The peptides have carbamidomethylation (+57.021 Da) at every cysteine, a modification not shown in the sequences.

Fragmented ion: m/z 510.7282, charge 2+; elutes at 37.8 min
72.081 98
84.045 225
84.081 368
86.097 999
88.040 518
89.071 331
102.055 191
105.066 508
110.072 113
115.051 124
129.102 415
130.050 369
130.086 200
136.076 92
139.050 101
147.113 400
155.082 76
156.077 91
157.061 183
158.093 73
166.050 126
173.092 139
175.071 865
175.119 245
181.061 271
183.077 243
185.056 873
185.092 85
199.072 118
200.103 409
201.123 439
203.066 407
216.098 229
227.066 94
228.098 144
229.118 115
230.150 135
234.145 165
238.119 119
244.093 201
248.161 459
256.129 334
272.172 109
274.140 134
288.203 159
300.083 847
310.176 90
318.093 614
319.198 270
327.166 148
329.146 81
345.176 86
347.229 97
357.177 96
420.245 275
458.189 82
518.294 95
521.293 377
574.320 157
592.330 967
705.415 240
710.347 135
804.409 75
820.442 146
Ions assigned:
175.119 y1
288.203 y2
518.294 y4
158.093 y1-NH3
227.066 b2-H2O
102.055 a1
84.045 imm(E-H2O)
86.097 imm(L/I)
88.040 imm(D)
Call: EDEETEIR
Certainty: good, 90%
Runners-up: nothing close
Monoisotopic mass: 1019.4407 Da
Intensity explained: 15%
Backbone bonds with an ion: 3 of 7
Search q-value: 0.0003
Source protein: PTS system glucoside-specific EIICBA component (glcB, Q99R97)
Residues: 426-433
Protein's organism: Staphylococcus aureus
Residues whose order the peaks leave open: E1-E4, T5-E6

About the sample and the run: The material is from Staphylococcus aureus. Peptides were produced with trypsin as the protease. Instrument | Q Exactive HF.